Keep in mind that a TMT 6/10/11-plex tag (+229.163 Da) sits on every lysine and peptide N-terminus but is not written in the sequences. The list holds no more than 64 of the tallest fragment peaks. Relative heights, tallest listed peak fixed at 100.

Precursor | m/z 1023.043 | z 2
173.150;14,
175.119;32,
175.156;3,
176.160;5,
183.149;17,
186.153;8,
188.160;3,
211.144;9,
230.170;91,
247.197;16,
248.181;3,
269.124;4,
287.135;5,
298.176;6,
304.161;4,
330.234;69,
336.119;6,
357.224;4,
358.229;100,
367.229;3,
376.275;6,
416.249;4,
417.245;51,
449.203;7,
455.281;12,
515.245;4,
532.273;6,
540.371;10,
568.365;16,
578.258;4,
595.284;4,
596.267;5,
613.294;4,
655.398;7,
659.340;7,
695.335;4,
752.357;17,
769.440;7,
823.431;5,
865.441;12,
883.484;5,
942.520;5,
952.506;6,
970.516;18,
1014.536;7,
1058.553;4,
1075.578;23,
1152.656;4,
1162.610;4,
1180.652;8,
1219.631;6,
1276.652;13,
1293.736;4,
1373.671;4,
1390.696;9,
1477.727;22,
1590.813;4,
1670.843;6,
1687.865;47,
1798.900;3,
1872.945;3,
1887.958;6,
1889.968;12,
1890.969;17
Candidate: QPISNGGSPIIGYDIER, probability 99%
PTMs: only the fixed ones
Share of listed intensity explained: 84%
Backbone bonds with an ion: 15 of 16
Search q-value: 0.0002
Protein: Bent, isoform F (bt, D1YSG0)
Position in protein: 6084-6100
Order taken from the database: P9-I10
Annotated peaks: y1 = 175.119, y2 = 304.161, y3 = 417.245, y4 = 532.273, y5 = 695.335, y6 = 752.357, y7 = 865.441, y9 = 1075.578, y10 = 1162.610, y11 = 1219.631, y12 = 1276.652, y13 = 1390.696, y14 = 1477.727, y15 = 1590.813, y16 = 1687.865, b1 = 358.229, b2 = 455.281, b3 = 568.365, b4 = 655.398, b5 = 769.440, b7 = 883.484, b8 = 970.516, b10 = 1180.652, b11 = 1293.736, y2-NH3 = 287.135, y4-NH3 = 515.245, y9-NH3 = 1058.553, y13-NH3 = 1373.671, y16-NH3 = 1670.843, b8-H2O = 952.506, a1 = 330.234, a3 = 540.371, a8 = 942.520, a10 = 1152.656, parent-NH3^2 = 1014.536, int PI-CO = 183.149, int PI = 211.144, int PIS = 298.176, int GYD = 336.119, int IGYD = 449.203, int PIIGYD = 659.340, intact tag = 230.170

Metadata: Sample: Drosophila melanogaster. Sample details: run type: fraction series; strain: w1118; material: thorax (skeletal muscle), male; mixed conditions: age 1 week and 8 weeks; fraction: 15. Peptides were generated by digestion with trypsin. Fragmentation by HCD; spectra measured on Orbitrap Fusion.